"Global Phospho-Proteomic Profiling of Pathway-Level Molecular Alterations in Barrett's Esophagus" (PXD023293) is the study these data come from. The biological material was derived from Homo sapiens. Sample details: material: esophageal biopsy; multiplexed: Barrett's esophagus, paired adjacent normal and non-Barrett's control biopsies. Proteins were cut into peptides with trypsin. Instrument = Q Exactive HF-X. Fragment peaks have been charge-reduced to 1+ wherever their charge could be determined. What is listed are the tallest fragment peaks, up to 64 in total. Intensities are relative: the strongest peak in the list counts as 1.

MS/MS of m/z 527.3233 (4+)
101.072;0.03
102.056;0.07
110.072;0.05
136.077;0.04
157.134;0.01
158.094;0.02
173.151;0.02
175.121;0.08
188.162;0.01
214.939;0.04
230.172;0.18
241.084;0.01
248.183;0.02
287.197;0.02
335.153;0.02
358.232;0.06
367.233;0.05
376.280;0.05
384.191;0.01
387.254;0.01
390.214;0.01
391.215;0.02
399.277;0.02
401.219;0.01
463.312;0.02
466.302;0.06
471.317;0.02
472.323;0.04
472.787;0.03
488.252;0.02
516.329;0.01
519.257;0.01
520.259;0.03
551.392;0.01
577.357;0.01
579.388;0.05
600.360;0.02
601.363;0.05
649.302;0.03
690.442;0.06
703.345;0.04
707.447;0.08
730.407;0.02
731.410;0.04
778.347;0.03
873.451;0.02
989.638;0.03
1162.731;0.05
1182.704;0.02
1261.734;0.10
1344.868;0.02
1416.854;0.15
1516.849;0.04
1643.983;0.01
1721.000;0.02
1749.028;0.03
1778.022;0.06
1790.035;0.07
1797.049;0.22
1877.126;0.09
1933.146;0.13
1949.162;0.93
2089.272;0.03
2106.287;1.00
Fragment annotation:
101.072,Q immonium
230.172,whole tag
287.197,b1
376.280,y1
463.312,y2
472.787,b5 2+
577.357,y3
690.442,y4
1162.731,y6
1416.854,b7
1643.983,b9
2106.287,parent
Peptide: (+229.16)-GQGK(+229.16)DK(+229.16)DLNSK(+229.16)
Posterior probability: 0.90
Modified residues: a TMT 6/10/11-plex tag on the N-terminus, a TMT 6/10/11-plex tag on K4, a TMT 6/10/11-plex tag on K6 and a TMT 6/10/11-plex tag on K11
Theoretical neutral mass: 2105.2616 Da
Share of listed intensity explained: 36%
Bonds covered: 6 of 10
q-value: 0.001
From protein: RNA polymerase-associated protein RTF1 homolog (RTF1, Q92541)
Location: 639-649
Organism: Homo sapiens
Observed mass: 2105.264 Da
Order taken from the database: Q2-D5, K6-D7